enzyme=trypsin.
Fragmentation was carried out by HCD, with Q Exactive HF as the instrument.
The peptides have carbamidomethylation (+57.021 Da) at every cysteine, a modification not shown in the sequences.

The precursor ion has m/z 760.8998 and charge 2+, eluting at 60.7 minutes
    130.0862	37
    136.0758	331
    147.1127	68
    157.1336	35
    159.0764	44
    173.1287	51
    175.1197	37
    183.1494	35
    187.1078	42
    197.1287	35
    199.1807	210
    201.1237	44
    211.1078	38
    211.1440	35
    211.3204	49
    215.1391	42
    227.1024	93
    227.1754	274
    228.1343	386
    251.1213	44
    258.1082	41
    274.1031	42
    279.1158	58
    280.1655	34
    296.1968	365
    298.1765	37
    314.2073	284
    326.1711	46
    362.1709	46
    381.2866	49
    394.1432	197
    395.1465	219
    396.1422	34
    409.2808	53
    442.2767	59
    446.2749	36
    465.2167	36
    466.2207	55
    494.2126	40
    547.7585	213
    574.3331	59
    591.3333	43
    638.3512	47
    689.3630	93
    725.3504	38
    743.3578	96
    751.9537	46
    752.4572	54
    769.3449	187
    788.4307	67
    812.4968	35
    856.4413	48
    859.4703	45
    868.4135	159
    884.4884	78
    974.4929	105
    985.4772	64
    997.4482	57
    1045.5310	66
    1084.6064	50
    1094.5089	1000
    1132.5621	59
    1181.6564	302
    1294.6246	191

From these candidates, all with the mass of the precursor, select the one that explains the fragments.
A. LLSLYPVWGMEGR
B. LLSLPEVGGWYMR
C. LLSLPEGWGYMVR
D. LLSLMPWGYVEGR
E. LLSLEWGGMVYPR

The answer is LLSLPEVGGWYMR, option B.

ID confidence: very high, 99%
Labelled peaks: 136.0758 = imm. Y, 173.1287 = LS-CO internal, 175.1197 = y1, 183.1494 = LP-CO internal, 199.1807 = a2, 201.1237 = LS internal, 211.1440 = LP internal, 227.1024 = PE internal, 227.1754 = b2, 280.1655 = SLP-H2O internal, 296.1968 = b3-H2O, 298.1765 = SLP internal, 314.2073 = b3, 326.1711 = PEV internal, 409.2808 = b4-H2O, 547.7585 = y9^2+, 752.4572 = b7, 769.3449 = y6, 868.4135 = y7, 997.4482 = y8, 1094.5089 = y9, 1294.6246 = y11
Probably mixed in: ITAQAEEIEYSADAVDQWLK, 3+, precursor 760.71. Ions: 147.1127 = y1, 215.1391 = b2, 446.2749 = y3, 574.3331 = y4, 689.3630 = y5, 743.3578 = b7, 788.4307 = y6, 856.4413 = b8, 859.4703 = y7, 974.4929 = y8, 985.4772 = b9, 1045.5310 = y9, 1132.5621 = y10